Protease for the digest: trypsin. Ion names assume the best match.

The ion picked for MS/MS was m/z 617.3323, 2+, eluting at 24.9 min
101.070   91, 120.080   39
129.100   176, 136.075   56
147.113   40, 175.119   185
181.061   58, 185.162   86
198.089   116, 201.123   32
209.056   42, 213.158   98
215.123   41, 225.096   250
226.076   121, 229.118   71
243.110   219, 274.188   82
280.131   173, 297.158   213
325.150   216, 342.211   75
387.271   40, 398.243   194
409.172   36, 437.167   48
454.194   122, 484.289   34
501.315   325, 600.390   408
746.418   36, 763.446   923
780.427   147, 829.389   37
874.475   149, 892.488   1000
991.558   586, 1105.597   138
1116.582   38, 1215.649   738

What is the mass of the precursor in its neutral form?
First m/z − 1.00728, then × 2: 1232.650 Da.

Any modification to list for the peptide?
No, none to report.

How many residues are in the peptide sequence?
10 residues in total.

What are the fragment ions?
y1 at 175.119 | y2 at 274.188 | y3 at 387.271 | y4 at 501.315 | y6 at 763.446 | y7 at 892.488 | y8 at 991.558 | y9 at 1105.597 | b2 at 243.110 | y4-NH3 at 484.289 | y6-NH3 at 746.418 | y7-H2O at 874.475 | b2-H2O at 225.096 | b3-NH3 at 325.150 | b4-NH3 at 454.194 | b7-H2O at 829.389 | a1 at 101.070 | internal-VE-CO at 201.123 | internal-IV at 213.158 | internal-VE at 229.118 | immonium Y at 136.075

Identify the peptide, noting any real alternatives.
QNVEYVNIVR
Probability correct: 99%

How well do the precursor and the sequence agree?
Theory gives m/z 617.3329; the error is then -1.0 ppm.

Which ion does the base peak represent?
m/z 892.488, ion y7, the last 7 residues (EYVNIVR), charge 1+.

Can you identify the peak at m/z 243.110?
What appears at m/z 243.110 is b2, namely the first 2 residues (QN), charge 1+.